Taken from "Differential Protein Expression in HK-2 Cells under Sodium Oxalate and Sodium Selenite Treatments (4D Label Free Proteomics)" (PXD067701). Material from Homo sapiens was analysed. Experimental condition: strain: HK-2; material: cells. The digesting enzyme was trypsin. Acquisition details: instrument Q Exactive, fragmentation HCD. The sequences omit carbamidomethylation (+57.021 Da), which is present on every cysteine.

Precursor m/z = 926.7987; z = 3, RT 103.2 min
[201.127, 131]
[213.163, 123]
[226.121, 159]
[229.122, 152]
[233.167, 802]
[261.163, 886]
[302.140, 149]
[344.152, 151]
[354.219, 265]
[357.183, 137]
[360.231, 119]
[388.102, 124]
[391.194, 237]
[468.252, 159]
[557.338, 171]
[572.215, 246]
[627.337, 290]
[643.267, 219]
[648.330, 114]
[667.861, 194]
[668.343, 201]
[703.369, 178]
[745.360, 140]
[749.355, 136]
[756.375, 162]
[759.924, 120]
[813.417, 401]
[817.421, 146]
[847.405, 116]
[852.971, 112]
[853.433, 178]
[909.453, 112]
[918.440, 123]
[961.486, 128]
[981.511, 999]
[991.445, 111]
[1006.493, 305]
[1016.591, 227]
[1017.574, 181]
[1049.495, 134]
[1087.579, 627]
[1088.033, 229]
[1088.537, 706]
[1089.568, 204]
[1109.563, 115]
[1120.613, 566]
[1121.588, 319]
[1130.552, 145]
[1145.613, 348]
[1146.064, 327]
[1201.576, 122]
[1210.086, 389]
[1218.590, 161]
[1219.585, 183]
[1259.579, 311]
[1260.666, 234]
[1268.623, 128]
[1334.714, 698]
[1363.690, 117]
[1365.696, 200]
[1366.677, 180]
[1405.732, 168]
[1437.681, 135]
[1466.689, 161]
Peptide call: FLVEDYCFADLAPQKPAPPLDTDR
Match confidence: 0.90
Lower-ranked matches: none close
Mass error: +13.4 ppm; Share of listed intensity explained: 43%; Bond coverage: 12 of 23; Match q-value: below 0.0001; Source protein: DNA polymerase delta subunit 2 (POLD2, P49005); Measured neutral mass: 2777.374 Da
Peak annotations:
981.51: y9
261.16: b2
233.17: a2
1334.71: y12
813.42: y7
1210.09: y21++
1259.58: y22++
1006.49: y18++
391.19: y3
1088.03: y19++
667.86: y12++
703.37: y13++
1405.73: y13
226.12: PQ internal
229.12: VE internal
817.42: y15++
749.36: b6-H2O
1201.58: y21-NH3++
759.92: y14++
360.23: b3
852.97: y16++